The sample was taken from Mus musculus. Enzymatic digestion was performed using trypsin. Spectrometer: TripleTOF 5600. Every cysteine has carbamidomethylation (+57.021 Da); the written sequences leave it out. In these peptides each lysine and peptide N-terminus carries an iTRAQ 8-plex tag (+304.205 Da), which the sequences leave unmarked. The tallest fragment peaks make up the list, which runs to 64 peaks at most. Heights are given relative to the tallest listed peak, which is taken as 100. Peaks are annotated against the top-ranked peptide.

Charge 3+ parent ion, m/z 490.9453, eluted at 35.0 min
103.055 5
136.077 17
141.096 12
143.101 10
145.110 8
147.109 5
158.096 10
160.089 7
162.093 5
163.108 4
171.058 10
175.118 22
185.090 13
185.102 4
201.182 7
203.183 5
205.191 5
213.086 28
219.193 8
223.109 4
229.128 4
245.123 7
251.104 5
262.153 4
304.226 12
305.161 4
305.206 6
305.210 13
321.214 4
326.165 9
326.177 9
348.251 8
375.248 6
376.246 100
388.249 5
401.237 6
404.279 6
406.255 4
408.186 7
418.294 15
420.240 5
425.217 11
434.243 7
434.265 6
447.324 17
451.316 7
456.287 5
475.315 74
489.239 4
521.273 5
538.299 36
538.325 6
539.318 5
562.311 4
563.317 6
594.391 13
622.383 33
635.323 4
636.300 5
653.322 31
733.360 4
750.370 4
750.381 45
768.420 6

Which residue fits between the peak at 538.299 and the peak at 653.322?
Delta = 115.023; match: aspartate (D) (residue mass 115.027).

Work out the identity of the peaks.
175.12 → y1
262.15 → y2
425.22 → y3
538.30 → y4
653.32 → y5
750.38 → y6
376.25 → b1
475.32 → b2
622.38 → b3
245.12 → y2-NH3
408.19 → y3-NH3
521.27 → y4-NH3
635.32 → y5-H2O
636.30 → y5-NH3
733.36 → y6-NH3
348.25 → a1
447.32 → a2
594.39 → a3
185.09 → PD-CO internal
213.09 → PD internal
136.08 → immonium Y
305.21 → tag ion

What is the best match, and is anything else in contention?
1. AVFVPDIYSR (confidence 99%)

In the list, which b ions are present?
b1, b2 and b3.

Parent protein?
E3 UFM1-protein ligase 1 (Ufl1, Q8CCJ3), residues 242 to 251.

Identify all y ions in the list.
y1, y2, y3, y4, y5 and y6.

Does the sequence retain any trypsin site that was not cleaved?
None were missed.